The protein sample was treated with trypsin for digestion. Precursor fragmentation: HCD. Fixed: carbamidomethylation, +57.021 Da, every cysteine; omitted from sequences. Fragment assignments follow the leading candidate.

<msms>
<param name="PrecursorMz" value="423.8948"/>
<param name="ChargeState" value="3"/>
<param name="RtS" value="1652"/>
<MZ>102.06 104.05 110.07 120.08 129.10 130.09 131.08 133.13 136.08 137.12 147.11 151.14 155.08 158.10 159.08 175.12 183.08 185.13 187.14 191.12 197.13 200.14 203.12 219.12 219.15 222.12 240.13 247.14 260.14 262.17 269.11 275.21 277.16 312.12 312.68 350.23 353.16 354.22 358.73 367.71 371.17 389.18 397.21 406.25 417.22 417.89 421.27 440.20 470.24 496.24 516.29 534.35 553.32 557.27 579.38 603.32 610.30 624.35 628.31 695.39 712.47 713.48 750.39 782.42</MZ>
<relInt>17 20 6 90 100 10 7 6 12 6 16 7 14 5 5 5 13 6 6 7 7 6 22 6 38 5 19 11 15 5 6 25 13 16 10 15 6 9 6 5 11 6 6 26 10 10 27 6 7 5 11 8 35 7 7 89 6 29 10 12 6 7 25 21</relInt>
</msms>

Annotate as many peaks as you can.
{"129.10": "y1-H2O", "120.08": "imm F", "553.32": "y4", "624.35": "y5", "406.25": "y3", "275.21": "y2", "782.42": "y7", "104.05": "imm M", "240.13": "b2-H2O", "102.06": "a1", "147.11": "y1", "277.16": "y4²⁺", "695.39": "y6", "371.17": "b3-H2O", "417.89": "parent-H2O³⁺", "312.68": "y5²⁺", "628.31": "b6-H2O", "130.09": "y1-NH3", "470.24": "b4-H2O", "557.27": "b5-H2O", "389.18": "b3"}

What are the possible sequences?
EKMVSAAFMKK, probability 99%

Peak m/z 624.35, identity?
That's y5 at m/z 624.35, in other words the last 5 residues (AFMKK), charge 1+.

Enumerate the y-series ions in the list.
y1, y2, y3, y4, y5, y6 and y7.